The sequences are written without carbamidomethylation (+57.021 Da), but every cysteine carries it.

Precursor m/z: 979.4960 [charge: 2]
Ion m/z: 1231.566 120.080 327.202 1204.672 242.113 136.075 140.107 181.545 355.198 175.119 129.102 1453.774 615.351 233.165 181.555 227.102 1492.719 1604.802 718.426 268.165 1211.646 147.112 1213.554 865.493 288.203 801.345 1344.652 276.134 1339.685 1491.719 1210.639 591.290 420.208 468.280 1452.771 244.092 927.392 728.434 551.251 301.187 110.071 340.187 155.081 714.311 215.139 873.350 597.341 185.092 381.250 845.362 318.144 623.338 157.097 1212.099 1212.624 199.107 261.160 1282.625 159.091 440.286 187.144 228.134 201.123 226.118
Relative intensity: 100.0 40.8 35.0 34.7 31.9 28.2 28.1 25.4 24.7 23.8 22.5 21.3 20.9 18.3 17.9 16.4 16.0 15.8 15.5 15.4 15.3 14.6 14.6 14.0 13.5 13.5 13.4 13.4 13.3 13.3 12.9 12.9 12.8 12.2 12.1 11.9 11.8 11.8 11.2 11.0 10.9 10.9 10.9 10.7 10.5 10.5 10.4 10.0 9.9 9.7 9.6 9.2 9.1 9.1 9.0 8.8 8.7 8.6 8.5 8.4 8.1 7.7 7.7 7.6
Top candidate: ADGYVLEGK[+56.0262]ELEFYLR, probability 35%; alternatively anything else, probability 65%
Ion assignments: 120.080 [immonium F], 136.075 [immonium Y], 175.119 [y1], 244.092 [b3], 288.203 [y2], 1210.639 [y9], 1211.646 [y9+i], 1339.685 [y10], 1452.771 [y11], 1453.774 [y11+i]

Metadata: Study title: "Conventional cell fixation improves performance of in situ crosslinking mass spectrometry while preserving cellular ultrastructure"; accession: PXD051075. The study covers Escherichia coli and Homo sapiens. Live, formaldehyde-fixed or fixed+permeabilized A549 cells labeled with 1 mM NHS ester for 30 min, Tris-quenched, formaldehyde reversed by boiling, SP3 cleanup, trypsin digest, C18 ZipTip; nanoLC C18 50 cm, Orbitrap Eclipse DDA stepped HCD. The sample: strain: A549; material: cells; treatment: 4% formaldehyde fixation; dose: 1 mM labeling reagent; time: 30 min labeling; medium: Ham's F-12K with 10% FBS. Digestion was done with trypsin. Fragmentation by HCD; spectra measured on Orbitrap Eclipse.